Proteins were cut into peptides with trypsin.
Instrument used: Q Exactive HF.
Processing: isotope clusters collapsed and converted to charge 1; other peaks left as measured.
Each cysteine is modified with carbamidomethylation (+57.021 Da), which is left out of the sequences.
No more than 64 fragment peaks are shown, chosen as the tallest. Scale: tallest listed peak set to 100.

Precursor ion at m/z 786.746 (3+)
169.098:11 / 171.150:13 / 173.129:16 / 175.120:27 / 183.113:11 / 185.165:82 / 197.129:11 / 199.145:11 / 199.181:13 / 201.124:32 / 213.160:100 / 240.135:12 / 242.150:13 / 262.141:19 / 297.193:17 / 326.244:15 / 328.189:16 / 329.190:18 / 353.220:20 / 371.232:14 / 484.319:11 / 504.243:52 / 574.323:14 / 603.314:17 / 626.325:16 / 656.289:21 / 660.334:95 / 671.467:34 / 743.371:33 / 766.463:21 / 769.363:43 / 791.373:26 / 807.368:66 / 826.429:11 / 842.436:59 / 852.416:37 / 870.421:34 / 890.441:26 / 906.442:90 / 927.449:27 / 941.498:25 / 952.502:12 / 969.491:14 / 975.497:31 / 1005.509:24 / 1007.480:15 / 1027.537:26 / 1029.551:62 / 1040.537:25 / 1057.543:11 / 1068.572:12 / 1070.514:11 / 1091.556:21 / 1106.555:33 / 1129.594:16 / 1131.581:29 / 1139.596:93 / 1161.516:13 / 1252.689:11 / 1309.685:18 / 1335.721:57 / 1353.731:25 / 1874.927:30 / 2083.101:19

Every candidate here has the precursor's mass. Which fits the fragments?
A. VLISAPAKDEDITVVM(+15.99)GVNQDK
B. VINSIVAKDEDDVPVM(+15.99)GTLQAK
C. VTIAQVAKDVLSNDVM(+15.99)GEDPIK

The answer is A. b and y ions matched to peaks: 15 for A, 2 for B and 2 for C.

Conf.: high
Fragment ions:
  169.098 internal AP
  171.150 internal VV-CO
  173.129 internal IS-CO
  183.113 internal IS-H2O
  185.165 a(2)
  199.145 internal VV
  201.124 internal IS
  213.160 b(2)
  240.135 internal APA
  262.141 y(2)
  297.193 internal PAK
  326.244 b(3)
  484.319 b(5)
  504.243 y(4)
  603.314 y(5)
  656.289 internal PAKDED
  660.334 y(6)
  743.371 y(7)-CH4SO
  807.368 y(7)
  842.436 y(8)-CH4SO
  906.442 y(8)
  1005.509 y(9)
  1040.537 b(20)-NH3^2
  1106.555 y(10)
  1139.596 b(11)
  1252.689 b(12)
  1335.721 b(13)-H2O
  1353.731 b(13)
  1874.927 y(17)